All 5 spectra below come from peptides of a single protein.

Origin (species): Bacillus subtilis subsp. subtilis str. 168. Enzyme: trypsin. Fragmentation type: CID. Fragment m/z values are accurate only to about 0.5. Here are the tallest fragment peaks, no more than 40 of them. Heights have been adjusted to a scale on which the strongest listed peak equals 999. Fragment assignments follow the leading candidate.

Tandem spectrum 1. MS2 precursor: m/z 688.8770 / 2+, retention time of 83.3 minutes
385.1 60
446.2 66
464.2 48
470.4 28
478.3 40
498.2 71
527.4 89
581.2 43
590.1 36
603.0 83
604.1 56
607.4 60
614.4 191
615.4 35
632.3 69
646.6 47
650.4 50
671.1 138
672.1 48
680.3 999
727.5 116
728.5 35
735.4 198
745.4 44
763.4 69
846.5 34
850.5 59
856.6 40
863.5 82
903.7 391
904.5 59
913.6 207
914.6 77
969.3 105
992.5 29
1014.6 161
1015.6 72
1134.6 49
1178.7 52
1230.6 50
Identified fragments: 527.4 -> y5, 614.4 -> y6 +S, 727.5 -> y7 +I, 856.6 -> y8 +E, 913.6 -> y9 +G, 1014.6 -> y10 +T, 464.2 -> b5, 650.4 -> b7 +GE, 763.4 -> b8 +I, 850.5 -> b9 +S, 1230.6 -> b13, 446.2 -> b5-H2O, 632.3 -> b7-H2O, 745.4 -> b8-H2O, 735.4 -> a8, 680.3 -> precursor-H2O^2+, 615.4 -> y6 13C, 728.5 -> y7 13C, 914.6 -> y9 13C, 1015.6 -> y10 13C
Peptide: SGAFTGEISPVALK (confidence 99%)

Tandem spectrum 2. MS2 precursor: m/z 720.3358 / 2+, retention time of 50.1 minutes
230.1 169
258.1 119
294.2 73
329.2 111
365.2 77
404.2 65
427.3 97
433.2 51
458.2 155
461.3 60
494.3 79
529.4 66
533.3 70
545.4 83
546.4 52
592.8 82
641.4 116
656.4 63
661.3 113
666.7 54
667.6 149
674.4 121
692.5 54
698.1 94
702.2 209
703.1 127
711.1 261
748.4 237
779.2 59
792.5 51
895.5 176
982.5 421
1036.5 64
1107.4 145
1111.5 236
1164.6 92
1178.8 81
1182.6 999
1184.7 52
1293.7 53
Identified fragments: 404.2 -> y4, 533.3 -> y5 +E, 661.3 -> y6 +Q, 748.4 -> y7 +S, 895.5 -> y8 +F, 982.5 -> y9 +S, 1111.5 -> y10 +E, 1182.6 -> y11 +A, 641.4 -> y12^2+ +V, 258.1 -> b2 +[+57.0215]-TV, 329.2 -> b3 +A, 458.2 -> b4 +E, 545.4 -> b5 +S, 692.5 -> b6 +F, 779.2 -> b7 +S, 1036.5 -> b9 +QE, 1107.4 -> b10 +A, 1178.8 -> b11 +A, 1293.7 -> b12 +D, 1164.6 -> y11-H2O, 674.4 -> b6-H2O, 230.1 -> a2
Peptide: [+57.0215]-TVAESFSQEAADK (confidence 85%)

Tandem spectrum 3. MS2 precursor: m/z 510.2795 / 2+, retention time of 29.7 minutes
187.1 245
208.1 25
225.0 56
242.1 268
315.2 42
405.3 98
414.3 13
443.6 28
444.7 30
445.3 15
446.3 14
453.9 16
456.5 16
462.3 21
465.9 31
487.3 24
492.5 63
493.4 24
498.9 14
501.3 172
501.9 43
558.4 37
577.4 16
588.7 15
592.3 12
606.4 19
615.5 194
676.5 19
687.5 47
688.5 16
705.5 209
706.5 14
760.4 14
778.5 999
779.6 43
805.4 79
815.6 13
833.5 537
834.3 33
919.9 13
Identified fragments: 187.1 -> y2 +PA, 315.2 -> y3 +K, 414.3 -> y4 +V, 558.4 -> y6 +GS, 615.5 -> y7 +G, 778.5 -> y8 +Y, 242.1 -> b2 +IQ, 405.3 -> b3 +Y, 462.3 -> b4 +G, 606.4 -> b6 +GS, 705.5 -> b7 +V, 833.5 -> b8 +K, 465.9 -> b9^2+ +P, 225.0 -> b2-NH3, 687.5 -> b7-H2O, 805.4 -> a8, 706.5 -> b7 13C, 779.6 -> y8 13C, 834.3 -> b8 13C
Peptide: IQYGGSVKPA (confidence 99%)

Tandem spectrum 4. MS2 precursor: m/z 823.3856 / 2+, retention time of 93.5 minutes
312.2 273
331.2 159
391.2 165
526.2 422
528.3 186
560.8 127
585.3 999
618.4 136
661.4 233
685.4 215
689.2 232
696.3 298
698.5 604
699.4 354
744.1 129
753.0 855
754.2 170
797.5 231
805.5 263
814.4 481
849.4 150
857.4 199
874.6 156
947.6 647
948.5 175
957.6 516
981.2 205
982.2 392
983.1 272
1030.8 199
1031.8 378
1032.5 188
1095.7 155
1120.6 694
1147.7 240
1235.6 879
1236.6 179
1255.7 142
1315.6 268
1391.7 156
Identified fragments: 391.2 -> y3 +SER, 528.3 -> y4 +H, 585.3 -> y5 +G, 698.5 -> y6 +I, 797.5 -> y7 +V, 957.6 -> y8 +C[+57.0215], 1120.6 -> y9 +Y, 560.8 -> y9^2+, 1235.6 -> y10 +D, 618.4 -> y10^2+, 1391.7 -> y12 +GV, 696.3 -> y12^2+, 753.0 -> y13^2+ +L, 312.2 -> b3 +[+26.0157]-DLG, 526.2 -> b5 +VD, 849.4 -> b7 +YC[+57.0215], 948.5 -> b8 +V, 1255.7 -> b11 +IGH, 744.1 -> y13-H2O^2+, 661.4 -> a6, 814.4 -> precursor-H2O^2+, 699.4 -> y6 13C, 1236.6 -> y10 13C
Peptide: [+26.0157]-DLGVDYC[+57.0215]VIGHSER (confidence 90%)

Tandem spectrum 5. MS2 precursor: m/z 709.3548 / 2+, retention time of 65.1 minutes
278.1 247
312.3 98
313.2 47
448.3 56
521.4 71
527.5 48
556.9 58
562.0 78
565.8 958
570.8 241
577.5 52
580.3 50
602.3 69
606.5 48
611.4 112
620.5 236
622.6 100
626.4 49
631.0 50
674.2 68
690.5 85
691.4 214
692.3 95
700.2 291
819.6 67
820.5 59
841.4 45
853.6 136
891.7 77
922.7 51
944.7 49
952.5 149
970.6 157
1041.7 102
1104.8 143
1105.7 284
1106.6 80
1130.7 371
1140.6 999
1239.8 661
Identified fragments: 278.1 -> y2 +VC[+57.0215], 448.3 -> y4 +AV, 577.5 -> y5 +E, 891.7 -> y8 +DKA, 1130.7 -> y11 +PAA, 565.8 -> y11^2+, 622.6 -> y12^2+ +I, 527.5 -> b6, 841.4 -> b9 +DKA, 970.6 -> b10 +E, 1041.7 -> b11 +A, 521.4 -> b11^2+, 1140.6 -> b12 +V, 1239.8 -> b13 +V, 620.5 -> b13^2+, 944.7 -> y9-H2O, 556.9 -> y11-H2O^2+, 952.5 -> b10-H2O
Peptide: SSIPAADKAEAVVC[+57.0215] (confidence 99%)

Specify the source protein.
Triosephosphate isomerase (tpiA, P27876).

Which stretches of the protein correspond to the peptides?
SSIPAADKAEAVVC (28-41), SGAFTGEISPVALK (71-84), DLGVDYCVIGHSER (85-98), TVAESFSQEAADK (193-205), IQYGGSVKPA (208-217).

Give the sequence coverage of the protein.
The peptides cover 65 of the 253 residues, i.e. 26%.